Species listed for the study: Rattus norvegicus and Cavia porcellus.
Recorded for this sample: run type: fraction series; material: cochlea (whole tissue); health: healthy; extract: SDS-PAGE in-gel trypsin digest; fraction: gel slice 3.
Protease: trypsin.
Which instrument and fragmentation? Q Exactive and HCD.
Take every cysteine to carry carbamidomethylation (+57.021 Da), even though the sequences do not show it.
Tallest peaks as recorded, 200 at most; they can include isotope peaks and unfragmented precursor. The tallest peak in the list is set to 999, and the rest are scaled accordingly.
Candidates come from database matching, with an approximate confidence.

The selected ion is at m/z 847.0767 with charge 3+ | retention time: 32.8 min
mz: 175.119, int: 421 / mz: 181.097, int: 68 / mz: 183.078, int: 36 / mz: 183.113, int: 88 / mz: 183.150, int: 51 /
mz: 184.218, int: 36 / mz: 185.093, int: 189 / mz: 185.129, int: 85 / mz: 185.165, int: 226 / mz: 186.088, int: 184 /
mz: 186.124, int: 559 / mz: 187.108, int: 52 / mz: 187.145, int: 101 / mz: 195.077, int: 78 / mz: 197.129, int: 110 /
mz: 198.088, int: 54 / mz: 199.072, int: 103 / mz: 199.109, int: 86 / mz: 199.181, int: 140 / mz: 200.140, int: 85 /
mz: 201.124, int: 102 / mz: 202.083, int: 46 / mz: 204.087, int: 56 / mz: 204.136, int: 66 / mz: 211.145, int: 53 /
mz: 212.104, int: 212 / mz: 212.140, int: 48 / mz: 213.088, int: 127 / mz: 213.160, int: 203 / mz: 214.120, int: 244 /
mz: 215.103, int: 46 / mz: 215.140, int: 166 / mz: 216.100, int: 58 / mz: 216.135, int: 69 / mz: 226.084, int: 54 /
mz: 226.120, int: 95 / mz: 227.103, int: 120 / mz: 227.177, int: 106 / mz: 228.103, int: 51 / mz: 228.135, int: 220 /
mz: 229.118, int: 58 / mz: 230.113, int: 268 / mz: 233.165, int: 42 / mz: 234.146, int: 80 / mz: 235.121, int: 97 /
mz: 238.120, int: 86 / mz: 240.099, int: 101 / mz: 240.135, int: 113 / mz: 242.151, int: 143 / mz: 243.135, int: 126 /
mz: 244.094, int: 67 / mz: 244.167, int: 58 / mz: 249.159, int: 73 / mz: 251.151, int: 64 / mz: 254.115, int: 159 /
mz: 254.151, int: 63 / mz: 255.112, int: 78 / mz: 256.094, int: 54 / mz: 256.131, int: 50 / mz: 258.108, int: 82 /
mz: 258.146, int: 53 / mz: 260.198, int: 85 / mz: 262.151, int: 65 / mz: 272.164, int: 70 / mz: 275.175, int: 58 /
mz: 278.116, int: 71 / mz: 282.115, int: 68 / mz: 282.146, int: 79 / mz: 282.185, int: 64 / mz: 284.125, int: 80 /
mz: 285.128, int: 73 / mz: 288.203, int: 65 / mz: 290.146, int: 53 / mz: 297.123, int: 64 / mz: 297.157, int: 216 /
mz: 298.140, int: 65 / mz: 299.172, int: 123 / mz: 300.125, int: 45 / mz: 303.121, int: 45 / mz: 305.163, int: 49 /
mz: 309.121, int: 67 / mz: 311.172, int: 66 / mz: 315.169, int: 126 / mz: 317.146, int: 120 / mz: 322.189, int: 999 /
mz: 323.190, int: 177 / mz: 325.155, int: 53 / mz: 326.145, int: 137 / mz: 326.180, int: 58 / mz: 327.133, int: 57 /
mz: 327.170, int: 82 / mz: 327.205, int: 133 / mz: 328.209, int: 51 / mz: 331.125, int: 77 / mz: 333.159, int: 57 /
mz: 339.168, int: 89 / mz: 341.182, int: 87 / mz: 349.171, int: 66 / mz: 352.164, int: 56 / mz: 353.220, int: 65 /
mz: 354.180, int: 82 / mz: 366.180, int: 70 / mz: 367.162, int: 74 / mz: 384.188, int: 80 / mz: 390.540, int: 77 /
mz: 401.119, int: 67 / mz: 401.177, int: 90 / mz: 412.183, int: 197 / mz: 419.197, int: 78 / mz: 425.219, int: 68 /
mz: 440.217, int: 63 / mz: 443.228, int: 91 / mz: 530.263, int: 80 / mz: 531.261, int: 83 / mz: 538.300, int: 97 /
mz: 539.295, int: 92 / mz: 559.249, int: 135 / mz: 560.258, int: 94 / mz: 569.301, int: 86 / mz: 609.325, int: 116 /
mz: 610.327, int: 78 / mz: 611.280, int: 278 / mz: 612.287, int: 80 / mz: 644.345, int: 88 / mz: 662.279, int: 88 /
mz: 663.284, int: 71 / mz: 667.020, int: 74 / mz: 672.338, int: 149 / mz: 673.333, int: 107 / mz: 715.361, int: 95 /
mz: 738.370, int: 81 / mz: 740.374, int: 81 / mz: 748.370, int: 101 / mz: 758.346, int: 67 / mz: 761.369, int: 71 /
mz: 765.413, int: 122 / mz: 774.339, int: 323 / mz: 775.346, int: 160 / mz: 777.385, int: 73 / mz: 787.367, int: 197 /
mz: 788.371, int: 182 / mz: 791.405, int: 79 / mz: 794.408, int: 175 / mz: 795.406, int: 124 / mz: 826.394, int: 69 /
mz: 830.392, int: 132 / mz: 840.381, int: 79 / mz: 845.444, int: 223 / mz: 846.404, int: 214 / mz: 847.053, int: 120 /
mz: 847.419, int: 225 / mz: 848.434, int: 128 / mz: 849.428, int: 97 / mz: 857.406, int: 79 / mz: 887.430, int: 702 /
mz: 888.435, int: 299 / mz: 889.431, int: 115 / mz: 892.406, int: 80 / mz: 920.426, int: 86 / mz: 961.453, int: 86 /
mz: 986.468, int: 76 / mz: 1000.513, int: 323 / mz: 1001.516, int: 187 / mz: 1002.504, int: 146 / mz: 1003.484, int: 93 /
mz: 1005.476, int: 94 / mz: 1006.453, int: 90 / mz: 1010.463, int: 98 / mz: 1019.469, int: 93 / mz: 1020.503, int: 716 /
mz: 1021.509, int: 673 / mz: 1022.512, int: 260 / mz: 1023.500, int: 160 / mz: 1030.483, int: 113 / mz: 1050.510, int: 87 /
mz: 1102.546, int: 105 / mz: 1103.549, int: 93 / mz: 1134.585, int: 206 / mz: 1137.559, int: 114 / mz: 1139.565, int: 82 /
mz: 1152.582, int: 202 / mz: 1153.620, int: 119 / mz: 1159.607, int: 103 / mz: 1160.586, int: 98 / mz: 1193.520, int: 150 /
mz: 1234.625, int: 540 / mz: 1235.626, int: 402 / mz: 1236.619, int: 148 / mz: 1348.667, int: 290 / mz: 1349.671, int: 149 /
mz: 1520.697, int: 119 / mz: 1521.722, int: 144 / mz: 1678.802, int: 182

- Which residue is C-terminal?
  Arginine, written R.

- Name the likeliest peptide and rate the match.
  * NVTQSPSFSAGDNPHILYSSDFR [99%]

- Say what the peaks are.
  175.12 [y1] | 322.19 [y2] | 611.28 [y5] | 774.34 [y6] | 887.43 [y7] | 1000.51 [y8] | 1137.56 [y9] | 1234.63 [y10] | 1348.67 [y11] | 1678.80 [y15] | 1005.48 [y18(2+)] | 214.12 [b2] | 315.17 [b3] | 443.23 [b4] | 530.26 [b5] | 305.16 [y2-NH3] | 254.12 [y4-NH3(2+)] | 787.37 [y14-H2O(2+)] | 297.16 [b3-H2O] | 298.14 [b3-NH3] | 425.22 [b4-H2O] | 186.12 [a2] | 198.09 [SAG-H2O internal] | 216.10 [SAG internal] | 244.09 [AGD internal] | 317.15 [TQS internal] | 327.13 [DNP internal] | 331.13 [SAGD internal] | 419.20 [SPSF internal] | 323.19 [y2 13C] | 612.29 [y5 13C] | 775.35 [y6 13C] | 888.44 [y7 13C] | 889.43 [y7 13C2] | 1001.52 [y8 13C] | 1235.63 [y10 13C] | 1236.62 [y10 13C2] | 1349.67 [y11 13C]